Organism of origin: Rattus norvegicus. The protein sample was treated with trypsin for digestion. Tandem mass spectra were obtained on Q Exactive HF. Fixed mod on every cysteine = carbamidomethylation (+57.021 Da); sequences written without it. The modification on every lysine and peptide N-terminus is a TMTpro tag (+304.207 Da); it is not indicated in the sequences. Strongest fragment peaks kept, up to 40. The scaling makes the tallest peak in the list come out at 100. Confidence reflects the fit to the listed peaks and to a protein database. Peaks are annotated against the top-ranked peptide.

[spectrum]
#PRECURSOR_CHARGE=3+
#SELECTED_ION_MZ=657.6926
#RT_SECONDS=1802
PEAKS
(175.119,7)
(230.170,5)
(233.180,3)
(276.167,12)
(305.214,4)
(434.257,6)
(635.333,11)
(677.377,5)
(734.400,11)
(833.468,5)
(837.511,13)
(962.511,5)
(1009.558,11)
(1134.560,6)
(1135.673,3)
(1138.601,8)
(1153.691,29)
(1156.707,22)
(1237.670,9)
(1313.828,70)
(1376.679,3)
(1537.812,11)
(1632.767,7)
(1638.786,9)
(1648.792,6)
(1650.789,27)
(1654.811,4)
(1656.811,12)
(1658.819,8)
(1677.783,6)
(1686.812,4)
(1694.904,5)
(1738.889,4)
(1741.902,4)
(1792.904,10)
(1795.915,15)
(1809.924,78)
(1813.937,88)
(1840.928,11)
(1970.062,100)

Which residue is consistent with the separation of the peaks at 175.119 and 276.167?
Gap 101.048: threonine (T), residue mass 101.048.

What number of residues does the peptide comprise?
The peptide has 12 residues.

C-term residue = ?
R, that is, arginine.

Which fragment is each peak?
y_1 +R (175.12), y_2 +T (276.17), y_4 +KE (837.51), y_6 +GD (1009.56), y_7 +E (1138.60), y_8 +V (1237.67), y_11 +SNV (1537.81), b_1 +E (434.26), b_3 +SN (635.33), b_4 +V (734.40), b_5 +V (833.47), b_6 +E (962.51), b_8 +GD (1134.56), tag ion (305.21)

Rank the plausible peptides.
#1 ESNVVEGDKETR (secure, 99%)

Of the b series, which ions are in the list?
b1, b3, b4, b5, b6 and b8.

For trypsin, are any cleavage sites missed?
The enzyme failed to cut after K9, giving a count of 1.

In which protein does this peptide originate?
Voltage-dependent N-type calcium channel subunit alpha-1B (Cacna1b, Q02294), residues 1005 to 1016; the same sequence is also encoded elsewhere (other genes: 1).